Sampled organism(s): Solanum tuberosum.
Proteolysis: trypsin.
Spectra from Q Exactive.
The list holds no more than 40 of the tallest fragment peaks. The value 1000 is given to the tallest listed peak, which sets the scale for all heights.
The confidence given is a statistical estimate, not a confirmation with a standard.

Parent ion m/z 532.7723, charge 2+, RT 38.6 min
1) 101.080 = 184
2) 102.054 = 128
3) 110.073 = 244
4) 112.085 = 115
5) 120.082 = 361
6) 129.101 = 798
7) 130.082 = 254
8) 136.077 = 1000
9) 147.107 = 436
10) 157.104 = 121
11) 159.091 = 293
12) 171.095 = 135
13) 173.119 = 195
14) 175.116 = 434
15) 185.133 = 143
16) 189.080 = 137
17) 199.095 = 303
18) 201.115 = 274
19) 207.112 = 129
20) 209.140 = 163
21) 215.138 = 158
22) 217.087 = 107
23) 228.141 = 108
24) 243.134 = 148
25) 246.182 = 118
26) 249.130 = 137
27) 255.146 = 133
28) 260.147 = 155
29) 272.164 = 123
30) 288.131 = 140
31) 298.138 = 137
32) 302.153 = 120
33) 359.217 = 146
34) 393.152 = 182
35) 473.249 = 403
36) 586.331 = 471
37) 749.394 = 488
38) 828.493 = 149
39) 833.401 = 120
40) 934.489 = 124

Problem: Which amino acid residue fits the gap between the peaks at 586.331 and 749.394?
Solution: The distance between the peaks is 163.063, which fits the residue mass of tyrosine (Y), 163.063.

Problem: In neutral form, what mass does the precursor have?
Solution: 1063.530 Da; that is (m/z − 1.00728) times 2.

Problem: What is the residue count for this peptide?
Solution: The peptide is 9 residues long.

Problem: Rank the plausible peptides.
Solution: ESVYLNSPR - 98%

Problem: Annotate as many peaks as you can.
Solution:
y1: 175.116
y4: 473.249
y5: 586.331
y6: 749.394
y2-NH3: 255.146
b3-H2O: 298.138
a1: 102.054
imm. R-NH3: 112.085
imm. Y: 136.077

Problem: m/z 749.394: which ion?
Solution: m/z 749.394, ion y6, the last 6 residues (YLNSPR), charge 1+.

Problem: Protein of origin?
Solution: Pyruvate kinase (LOC102597674, M1C8R8), residues 101 to 109; number of other genes with the same peptide: 1.

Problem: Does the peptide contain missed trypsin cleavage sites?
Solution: Count: 0.

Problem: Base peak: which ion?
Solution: At m/z 136.077: imm. Y, corresponding to the immonium ion of tyrosine.